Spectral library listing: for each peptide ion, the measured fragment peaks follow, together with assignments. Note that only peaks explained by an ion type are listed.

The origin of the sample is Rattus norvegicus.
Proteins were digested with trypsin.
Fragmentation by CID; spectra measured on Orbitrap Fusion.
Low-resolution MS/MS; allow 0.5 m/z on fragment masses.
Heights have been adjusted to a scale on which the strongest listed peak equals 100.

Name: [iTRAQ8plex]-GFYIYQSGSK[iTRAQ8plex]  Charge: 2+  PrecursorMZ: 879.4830
451.3/56[y_1+] 672.2/53[b_3+] 682.5/73[y_4+] 785.5/100[b_4+] 870.5/80[precursor-H2O++] 948.5/62[b_5+] 973.6/94[y_6+] 974.6/62[y_6+ M+1] 1076.5/66[b_6+] 1077.6/45[b_6+ M+1]
1249.7/73[y_8+] 1250.7/46[y_8+ M+1]
Est. probability: 0.99

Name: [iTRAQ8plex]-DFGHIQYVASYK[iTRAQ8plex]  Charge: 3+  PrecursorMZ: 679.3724
451.3/55[y_1+] 501.8/73[b_6++] 583.3/100[b_7++] 596.4/65[a_3+ or y_2-H2O+] 614.4/47[y_2+] 632.9/93[b_8++] 668.4/84[b_9++] 701.5/70[y_3+] 711.9/30[b_10++] 772.5/86[y_4+]
773.5/32[y_4+ M+1] 809.0/31[y_11++] 871.5/36[y_5+] 1034.6/38[y_6+]
Est. probability: 0.99